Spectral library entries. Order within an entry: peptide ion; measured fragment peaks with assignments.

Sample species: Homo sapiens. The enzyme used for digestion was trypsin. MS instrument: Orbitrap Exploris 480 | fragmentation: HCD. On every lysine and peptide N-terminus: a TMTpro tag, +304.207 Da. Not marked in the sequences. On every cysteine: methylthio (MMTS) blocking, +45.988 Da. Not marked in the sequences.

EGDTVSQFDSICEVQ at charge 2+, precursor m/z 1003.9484
120.081 = 0.413 immonium F
141.347 = 0.174
147.077 = 0.994 y_1
203.066 = 0.211 internal-DS
216.098 = 0.404 internal-SQ
226.668 = 0.469
230.170 = 0.241
246.145 = 0.346 y_2
269.065 = 0.174
279.047 = 0.467 internal-CE
324.960 = 0.185
390.023 = 0.181
394.709 = 0.228
438.227 = 0.282
447.231 = 0.388
584.794 = 0.276
606.306 = 0.490 b_3
705.670 = 0.185
707.353 = 1.000 b_4
806.422 = 0.900 b_5
828.672 = 0.196
875.446 = 0.311 b_6-H2O
893.455 = 0.584 b_6
1021.516 = 0.336 b_7
1144.340 = 0.191
1263.734 = 0.186
1481.510 = 0.198
1738.692 = 0.195
1985.785 = 0.224
Probability correct: 99%

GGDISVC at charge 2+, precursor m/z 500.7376
110.071 = 0.025
120.011 = 0.016
120.081 = 0.058
122.009 = 0.011
136.076 = 0.039
141.102 = 0.012
150.988 = 0.047
159.092 = 0.019
159.113 = 0.124 internal-SV-CO
168.015 = 0.045 y_1
183.113 = 0.020 internal-IS-H2O
187.108 = 0.029 internal-SV
201.124 = 0.022 internal-IS
219.080 = 0.022
219.174 = 0.024
230.171 = 0.047
232.177 = 0.015
233.181 = 0.024
267.083 = 0.041 y_2
282.173 = 0.018
305.215 = 0.046 intact tag
362.236 = 0.047 b_1
404.283 = 0.020
406.262 = 0.028
418.298 = 0.023
419.258 = 0.068 b_2
436.283 = 0.012
451.320 = 0.021
462.300 = 0.032
517.367 = 0.011
533.281 = 0.047
534.284 = 1.000 b_3
555.358 = 0.014
619.374 = 0.050 a_4
647.369 = 0.162 b_4
647.414 = 0.011
664.362 = 0.012
706.406 = 0.045 a_5
716.390 = 0.287 b_5-H2O
734.401 = 0.093 b_5
Probability correct: 99%

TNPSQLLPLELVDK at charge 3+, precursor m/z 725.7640
120.081 = 0.075
136.076 = 0.039
159.077 = 0.086
166.087 = 0.112
167.082 = 0.133
171.113 = 0.066
181.097 = 0.173
183.149 = 0.467 internal-LP-CO
197.129 = 0.043
199.108 = 0.098
211.144 = 0.403 internal-LP
215.139 = 0.077 internal-LE-CO
230.114 = 0.058
230.170 = 0.122
237.124 = 0.042
243.134 = 0.084 internal-LE
295.141 = 0.093 internal-PSQ-H2O
305.215 = 0.118 intact tag
309.183 = 0.045
312.192 = 0.052
313.151 = 0.066 internal-PSQ
329.697 = 0.060
335.180 = 0.224
338.701 = 0.068
340.187 = 0.482 internal-PLE
343.694 = 0.571
352.207 = 0.047
352.698 = 0.074
388.288 = 0.059
395.230 = 0.061
399.210 = 0.071
406.262 = 0.123 b_1
407.723 = 0.232
416.728 = 0.098
425.276 = 0.050
433.274 = 0.089
451.321 = 0.406 y_1
453.271 = 0.198 internal-LPLE
473.270 = 0.182
502.295 = 0.059 b_2-H2O
519.303 = 0.049
520.306 = 1.000 b_2
532.343 = 0.047
566.347 = 0.623 y_2
646.368 = 0.046
647.369 = 0.516
665.416 = 0.321 y_3
686.380 = 0.321 b_4-H2O
704.390 = 0.262 b_4
718.443 = 0.075
721.418 = 0.068
746.438 = 0.617
778.500 = 0.155 y_4
804.454 = 0.109 a_5
814.438 = 0.081 b_5-H2O
820.459 = 0.045
832.449 = 0.585 b_5
907.543 = 0.080 y_5
917.540 = 0.074 a_6
926.527 = 0.087
944.538 = 0.112
945.534 = 0.388 b_6
1058.616 = 0.178 b_7
1117.680 = 0.191 y_7
Probability correct: 99%